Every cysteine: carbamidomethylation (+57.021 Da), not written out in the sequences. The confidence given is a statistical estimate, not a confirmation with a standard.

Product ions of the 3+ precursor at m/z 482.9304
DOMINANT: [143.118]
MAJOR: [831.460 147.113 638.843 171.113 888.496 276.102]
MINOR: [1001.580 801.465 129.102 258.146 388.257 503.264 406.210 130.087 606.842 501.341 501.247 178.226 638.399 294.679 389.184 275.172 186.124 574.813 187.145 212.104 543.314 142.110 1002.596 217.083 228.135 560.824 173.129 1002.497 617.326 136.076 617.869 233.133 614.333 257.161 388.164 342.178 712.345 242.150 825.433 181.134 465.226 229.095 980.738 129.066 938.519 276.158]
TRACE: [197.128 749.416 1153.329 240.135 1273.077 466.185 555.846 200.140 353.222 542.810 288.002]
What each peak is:
129.066: int GA
129.102: y1-H2O
130.087: y1-NH3
136.076: imm. Y
143.118: a2
147.113: y1
171.113: b2
200.140: a3
228.135: b3
242.150: int IQ
257.161: y2-H2O
258.146: y2-NH3
275.172: y2
276.102: int GAM[+15.9949]
388.164: int SYH
388.257: y3
389.184: int GAM[+15.9949]L
501.247: int LSYH
501.341: y4
542.810: y9-CH4SO++
574.813: y9++
606.842: y11-CH4SO++
638.399: y5
638.843: y11++
801.465: y6
888.496: y7
1001.580: y8
Proposed peptide: AVGAM[+15.9949]LSYHIIQK
Estimated confidence: almost certain, 99%
Molecular formula: C65H107N17O18S
Monoisotopic mass: 1445.7701 Da
Mass error: -0.5 ppm
Intensity explained: 62%
From protein: glutamate synthase (NADH) (PBANKA_1009500, A0A509AMP0)
Position in protein: 1775-1787
Neutral mass: 1445.769 Da

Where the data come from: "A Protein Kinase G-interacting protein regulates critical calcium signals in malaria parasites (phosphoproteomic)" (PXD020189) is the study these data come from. The biological source of the sample is Plasmodium berghei ANKA. The study examines how the cGMP-dependent protein kinase PKG controls calcium signals in malaria parasites through its partner protein ICM1. Phosphoproteomic analysis in Plasmodium berghei gametocytes maps a densely phosphorylated ICM1 region whose phosphorylation depends on PKG activity. Sample conditions: strain: ANKA. Protease for the digest: trypsin. Spectra from Orbitrap Fusion Lumos.